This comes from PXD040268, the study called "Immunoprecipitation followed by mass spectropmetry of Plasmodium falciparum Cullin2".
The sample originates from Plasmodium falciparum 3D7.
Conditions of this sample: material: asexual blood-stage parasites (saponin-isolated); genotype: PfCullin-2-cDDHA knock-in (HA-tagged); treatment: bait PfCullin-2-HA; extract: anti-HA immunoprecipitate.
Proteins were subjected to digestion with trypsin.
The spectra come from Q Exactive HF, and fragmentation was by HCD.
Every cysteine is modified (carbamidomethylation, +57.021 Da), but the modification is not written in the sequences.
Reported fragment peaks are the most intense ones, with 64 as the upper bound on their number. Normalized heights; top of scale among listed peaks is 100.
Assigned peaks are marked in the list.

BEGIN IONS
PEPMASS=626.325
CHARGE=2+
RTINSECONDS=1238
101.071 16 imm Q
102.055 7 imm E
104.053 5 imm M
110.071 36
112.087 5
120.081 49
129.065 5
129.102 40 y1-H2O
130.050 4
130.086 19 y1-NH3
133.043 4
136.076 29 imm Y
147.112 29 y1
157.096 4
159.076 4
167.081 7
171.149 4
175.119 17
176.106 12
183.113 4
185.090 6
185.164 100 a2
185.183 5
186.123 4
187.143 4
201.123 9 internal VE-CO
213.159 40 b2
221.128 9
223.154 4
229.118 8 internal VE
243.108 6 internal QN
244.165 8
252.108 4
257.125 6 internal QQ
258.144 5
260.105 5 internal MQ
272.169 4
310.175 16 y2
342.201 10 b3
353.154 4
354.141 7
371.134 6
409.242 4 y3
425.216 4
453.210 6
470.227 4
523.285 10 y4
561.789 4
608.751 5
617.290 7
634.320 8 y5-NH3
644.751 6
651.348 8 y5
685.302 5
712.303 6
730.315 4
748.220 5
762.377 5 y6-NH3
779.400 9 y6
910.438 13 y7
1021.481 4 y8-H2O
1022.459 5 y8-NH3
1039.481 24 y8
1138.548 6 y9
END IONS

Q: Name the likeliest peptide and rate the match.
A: IVEMQQNVYK
ID confidence: high
Lower-ranked matches: none close

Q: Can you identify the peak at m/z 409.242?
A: The annotation at m/z 409.242 is y3, which stands for the last 3 residues (VYK), charge 1+.

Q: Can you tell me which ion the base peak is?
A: The peak at m/z 185.164 is a2: the first 2 residues (IV), charge 1+, minus CO.

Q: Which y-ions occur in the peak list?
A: y1, y2, y3, y4, y5, y6, y7, y8 and y9.

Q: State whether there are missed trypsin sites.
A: It has none.